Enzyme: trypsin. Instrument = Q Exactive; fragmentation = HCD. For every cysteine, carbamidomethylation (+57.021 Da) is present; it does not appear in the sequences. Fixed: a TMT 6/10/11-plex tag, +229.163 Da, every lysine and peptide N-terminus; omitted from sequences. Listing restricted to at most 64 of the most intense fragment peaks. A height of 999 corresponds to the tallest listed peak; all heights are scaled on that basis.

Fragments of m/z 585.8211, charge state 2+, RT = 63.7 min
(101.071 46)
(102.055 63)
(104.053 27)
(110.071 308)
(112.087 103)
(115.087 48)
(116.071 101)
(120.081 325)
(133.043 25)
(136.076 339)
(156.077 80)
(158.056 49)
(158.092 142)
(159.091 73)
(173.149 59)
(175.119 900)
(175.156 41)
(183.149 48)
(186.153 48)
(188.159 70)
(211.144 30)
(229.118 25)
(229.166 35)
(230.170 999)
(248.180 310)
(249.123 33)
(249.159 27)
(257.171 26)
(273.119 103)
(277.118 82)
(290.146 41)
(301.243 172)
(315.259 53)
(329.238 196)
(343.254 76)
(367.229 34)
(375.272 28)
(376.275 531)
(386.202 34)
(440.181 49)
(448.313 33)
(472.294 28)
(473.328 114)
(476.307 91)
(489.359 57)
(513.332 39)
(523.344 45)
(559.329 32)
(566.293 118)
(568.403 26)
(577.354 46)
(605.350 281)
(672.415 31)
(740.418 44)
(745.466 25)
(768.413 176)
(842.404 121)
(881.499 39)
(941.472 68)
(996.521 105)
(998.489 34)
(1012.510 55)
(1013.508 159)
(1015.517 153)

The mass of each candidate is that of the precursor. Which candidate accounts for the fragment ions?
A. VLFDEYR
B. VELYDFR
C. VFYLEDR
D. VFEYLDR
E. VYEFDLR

Candidate D: VFEYLDR. Matched b and y ions stand at 4 for A, 4 for B, 7 for C, 10 for D and 5 for E.

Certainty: 0.99
Annotated peaks: immonium E = 102.055; immonium R-NH3 = 112.087; immonium F = 120.081; immonium Y = 136.076; y1-NH3 = 158.092; y1 = 175.119; internal-LD = 229.118; whole tag = 230.170; internal-FE-CO = 249.123; y2-NH3 = 273.119; internal-FE = 277.118; y2 = 290.146; a1 = 301.243; b1 = 329.238; y3-NH3 = 386.202; internal-FEY = 440.181; a2 = 448.313; b2 = 476.307; y4 = 566.293; a3 = 577.354; b3 = 605.350; a4 = 740.418; b4 = 768.413; y6 = 842.404; b5 = 881.499; b6 = 996.521